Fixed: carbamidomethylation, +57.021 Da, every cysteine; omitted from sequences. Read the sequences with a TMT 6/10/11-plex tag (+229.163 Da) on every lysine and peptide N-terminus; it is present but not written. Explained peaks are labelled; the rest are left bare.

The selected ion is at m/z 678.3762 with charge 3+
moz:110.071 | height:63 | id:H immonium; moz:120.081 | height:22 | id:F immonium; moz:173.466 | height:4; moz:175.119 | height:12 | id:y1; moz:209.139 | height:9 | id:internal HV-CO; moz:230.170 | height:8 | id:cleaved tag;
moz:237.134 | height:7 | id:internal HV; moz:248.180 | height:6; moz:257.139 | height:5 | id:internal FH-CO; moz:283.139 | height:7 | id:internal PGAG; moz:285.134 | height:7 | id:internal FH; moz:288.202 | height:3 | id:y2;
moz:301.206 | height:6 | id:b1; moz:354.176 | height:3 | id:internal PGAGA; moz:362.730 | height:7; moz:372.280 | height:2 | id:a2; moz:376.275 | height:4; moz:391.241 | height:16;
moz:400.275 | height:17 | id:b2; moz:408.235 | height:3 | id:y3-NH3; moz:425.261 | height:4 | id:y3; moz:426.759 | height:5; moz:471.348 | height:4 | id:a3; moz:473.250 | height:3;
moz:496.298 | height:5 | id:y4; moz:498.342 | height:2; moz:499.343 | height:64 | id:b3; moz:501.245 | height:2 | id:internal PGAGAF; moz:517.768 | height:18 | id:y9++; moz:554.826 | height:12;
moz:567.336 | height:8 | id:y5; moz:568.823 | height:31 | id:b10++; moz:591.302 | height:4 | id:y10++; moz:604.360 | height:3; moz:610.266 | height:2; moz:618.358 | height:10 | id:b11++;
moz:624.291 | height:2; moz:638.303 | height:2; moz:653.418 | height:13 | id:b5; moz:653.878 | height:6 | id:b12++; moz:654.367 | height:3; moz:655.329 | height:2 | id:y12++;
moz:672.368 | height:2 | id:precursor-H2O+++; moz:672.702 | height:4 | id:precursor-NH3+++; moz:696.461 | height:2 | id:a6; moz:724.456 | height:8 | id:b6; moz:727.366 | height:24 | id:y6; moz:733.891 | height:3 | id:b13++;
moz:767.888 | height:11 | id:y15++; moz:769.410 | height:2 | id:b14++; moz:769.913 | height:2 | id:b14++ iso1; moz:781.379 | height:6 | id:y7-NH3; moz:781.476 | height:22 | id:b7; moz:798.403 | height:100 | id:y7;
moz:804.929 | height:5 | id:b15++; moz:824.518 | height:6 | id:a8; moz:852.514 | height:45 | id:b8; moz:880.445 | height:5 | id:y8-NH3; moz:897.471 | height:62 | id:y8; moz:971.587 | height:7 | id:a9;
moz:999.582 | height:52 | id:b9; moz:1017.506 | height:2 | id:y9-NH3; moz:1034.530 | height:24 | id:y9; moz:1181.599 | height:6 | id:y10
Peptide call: AVVPGAGAFHVACAAHLR
Certainty: probable, 90%
PTMs: only the fixed ones
Formula: C88[13C]4H146N27[15N]O22S
Calculated monoisotopic mass: 2032.0992 Da
Share of listed intensity explained: 91%
Cleavages seen: 16 of 17
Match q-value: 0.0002
Source protein: T-complex protein 1 subunit zeta (CTHT_0019120, G0S2Z9)

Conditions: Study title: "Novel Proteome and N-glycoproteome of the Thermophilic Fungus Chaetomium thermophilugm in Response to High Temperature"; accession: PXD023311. This sample is of Thermochaetoides thermophila origin. Conditions of this sample: strain: CGMCC 3.17990; material: mycelium; medium: CCM medium; time: 3 days growth; temperature: 30, 50 and 55 °C mixed in one TMT set; fraction: 14. Peptides were produced with trypsin as the protease. Note that the data were acquired on Q Exactive Plus with HCD fragmentation.